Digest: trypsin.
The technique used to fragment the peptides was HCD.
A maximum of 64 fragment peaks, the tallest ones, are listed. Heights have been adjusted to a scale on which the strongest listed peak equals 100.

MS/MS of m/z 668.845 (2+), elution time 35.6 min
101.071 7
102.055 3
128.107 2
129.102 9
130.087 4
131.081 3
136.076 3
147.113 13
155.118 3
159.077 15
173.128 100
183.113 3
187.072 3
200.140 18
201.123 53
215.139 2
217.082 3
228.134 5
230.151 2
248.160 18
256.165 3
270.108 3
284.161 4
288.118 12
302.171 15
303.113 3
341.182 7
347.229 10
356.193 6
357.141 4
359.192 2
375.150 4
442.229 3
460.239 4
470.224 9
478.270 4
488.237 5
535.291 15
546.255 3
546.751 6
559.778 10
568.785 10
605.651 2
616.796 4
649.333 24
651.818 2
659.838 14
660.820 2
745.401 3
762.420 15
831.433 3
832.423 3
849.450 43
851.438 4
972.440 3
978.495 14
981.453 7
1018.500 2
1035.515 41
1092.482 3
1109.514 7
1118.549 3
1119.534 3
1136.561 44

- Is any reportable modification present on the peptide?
  No modification to report.

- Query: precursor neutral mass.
  1335.675 Da, where the mass equals 2 times (m/z − 1.00728).

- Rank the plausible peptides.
  1) SLTGESLNGMVTK	high, 99%

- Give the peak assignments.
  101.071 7 unassigned
102.055 3 Imm-E
128.107 2 unassigned
129.102 9 y1-H2O
130.087 4 y1-NH3
131.081 3 internal-TG-CO
136.076 3 unassigned
147.113 13 y1
155.118 3 unassigned
159.077 15 internal-TG
173.128 100 a2
183.113 3 b2-H2O
187.072 3 internal-GE
200.140 18 internal-LN-CO
201.123 53 b2
215.139 2 internal-LT
217.082 3 internal-ES
228.134 5 internal-LN
230.151 2 y2-H2O
248.160 18 y2
256.165 3 unassigned
270.108 3 internal-TGE-H2O
284.161 4 b3-H2O
288.118 12 internal-TGE
302.171 15 b3
303.113 3 internal-NGM
341.182 7 b4-H2O
347.229 10 y3
356.193 6 unassigned
357.141 4 unassigned
359.192 2 b4
375.150 4 internal-TGES
442.229 3 unassigned
460.239 4 a5
470.224 9 b5-H2O
478.270 4 y4
488.237 5 b5
535.291 15 y5
546.255 3 unassigned
546.751 6 unassigned
559.778 10 y11-H2O++
568.785 10 y11++
605.651 2 unassigned
616.796 4 unassigned
649.333 24 y6
651.818 2 unassigned
659.838 14 prec-H2O++
660.820 2 unassigned
745.401 3 unassigned
762.420 15 y7
831.433 3 y8-H2O
832.423 3 y8-NH3
849.450 43 y8
851.438 4 unassigned
972.440 3 b10-H2O
978.495 14 y9
981.453 7 unassigned
1018.500 2 unassigned
1035.515 41 y10
1092.482 3 unassigned
1109.514 7 unassigned
1118.549 3 y11-H2O
1119.534 3 y11-NH3
1136.561 44 y11

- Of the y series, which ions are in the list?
  y1, y2, y3, y4, y5, y6, y7, y8, y9, y10 and y11.